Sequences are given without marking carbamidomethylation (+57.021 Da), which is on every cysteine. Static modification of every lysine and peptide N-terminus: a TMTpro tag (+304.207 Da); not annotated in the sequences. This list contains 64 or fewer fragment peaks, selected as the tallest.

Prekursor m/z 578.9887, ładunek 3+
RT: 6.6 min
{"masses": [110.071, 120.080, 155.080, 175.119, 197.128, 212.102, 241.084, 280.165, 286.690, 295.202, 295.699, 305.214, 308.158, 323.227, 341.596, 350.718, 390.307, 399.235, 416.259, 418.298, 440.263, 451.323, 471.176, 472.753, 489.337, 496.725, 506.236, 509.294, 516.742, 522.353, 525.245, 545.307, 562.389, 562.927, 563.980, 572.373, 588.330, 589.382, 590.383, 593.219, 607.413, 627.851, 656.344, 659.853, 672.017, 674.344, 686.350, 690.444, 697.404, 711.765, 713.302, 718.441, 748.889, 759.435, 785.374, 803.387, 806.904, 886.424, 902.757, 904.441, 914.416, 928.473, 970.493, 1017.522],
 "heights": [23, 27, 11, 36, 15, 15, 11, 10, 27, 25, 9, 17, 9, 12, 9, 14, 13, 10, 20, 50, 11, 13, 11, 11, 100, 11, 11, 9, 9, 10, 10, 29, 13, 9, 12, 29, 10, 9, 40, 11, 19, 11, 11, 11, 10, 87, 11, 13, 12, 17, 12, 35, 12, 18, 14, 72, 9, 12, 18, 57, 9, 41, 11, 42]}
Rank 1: LATQLTEEEQIR
ID confidence: near certain
Modified residues: only the fixed ones | Chemical formula: C68[13C]7H128N18[15N]2O26 | Error: -2.4 ppm | Protein match: RING finger protein 11 (RNF11, Q9Y3C5) | Residues: 58-69 | Species: Homo sapiens | Neutral mass: 1733.944 Da | Residues the ladder does not order: Q10-I11
Annotated peaks: y1 175.119 | tag ion 305.214 | a1 390.307 | y3-NH3 399.235 | y3 416.259 | b1 418.298 | b2 489.337 | y4 545.307 | a3 562.389 | b3-H2O 572.373 | b3 590.383 | y5-H2O 656.344 | y5 674.344 | a4 690.444 | b4 718.441 | y6-H2O 785.374 | y6 803.387 | y7-H2O 886.424 | y7 904.441 | y8 1017.522

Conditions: The origin of the sample is Homo sapiens. Recorded for this sample: run type: fraction series; material: spinal cord tissue; extract: high-pH reversed-phase peptide fraction; fraction: 55. The proteins had been digested by trypsin. Instrument and fragmentation method: Orbitrap Astral, HCD.